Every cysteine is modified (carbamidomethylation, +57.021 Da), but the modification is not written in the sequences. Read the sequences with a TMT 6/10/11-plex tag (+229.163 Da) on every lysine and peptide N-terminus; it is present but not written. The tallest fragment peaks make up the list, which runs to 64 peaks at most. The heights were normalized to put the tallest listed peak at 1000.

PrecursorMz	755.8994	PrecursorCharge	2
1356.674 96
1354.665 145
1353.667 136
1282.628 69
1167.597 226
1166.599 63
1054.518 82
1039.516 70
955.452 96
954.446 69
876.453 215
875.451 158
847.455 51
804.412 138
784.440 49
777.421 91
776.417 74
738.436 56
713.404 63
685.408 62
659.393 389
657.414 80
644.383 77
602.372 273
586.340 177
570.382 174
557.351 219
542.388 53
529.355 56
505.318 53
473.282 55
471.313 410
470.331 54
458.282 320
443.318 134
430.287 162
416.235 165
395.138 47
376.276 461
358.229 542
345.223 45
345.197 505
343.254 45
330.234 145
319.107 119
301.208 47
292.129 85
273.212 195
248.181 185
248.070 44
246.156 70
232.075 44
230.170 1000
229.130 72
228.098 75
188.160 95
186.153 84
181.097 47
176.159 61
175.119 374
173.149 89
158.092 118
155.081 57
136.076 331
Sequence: DLVSCAYQVAR
Probability correct: 99%
Alternative assignments: none found
Mass error: +2.0 ppm
Explained intensity: 42%
Bond coverage: 10 of 10
Neutral mass: 1509.784 Da
Residues whose order the peaks leave open: none
Fragment assignments: imm(Y) (136.08); y1-17 (158.09); y1 (175.12); y2-17 (229.13); cleaved tag (230.17); y2 (246.16); SCA internal (319.11); b1 (345.20); y3 (345.22); CAY internal (395.14); a2 (430.29); b2 (458.28); y4 (473.28); a3 (529.36); b3 (557.35); b4 (644.38); a5 (776.42); b5 (804.41); a6 (847.46); b6 (875.45); y8 (954.45); y10 (1166.60)

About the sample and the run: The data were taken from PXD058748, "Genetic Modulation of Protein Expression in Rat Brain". Organism: Rattus norvegicus. Sample details: material: whole brain. The sample was digested using trypsin. Which instrument and fragmentation? Orbitrap Fusion and HCD.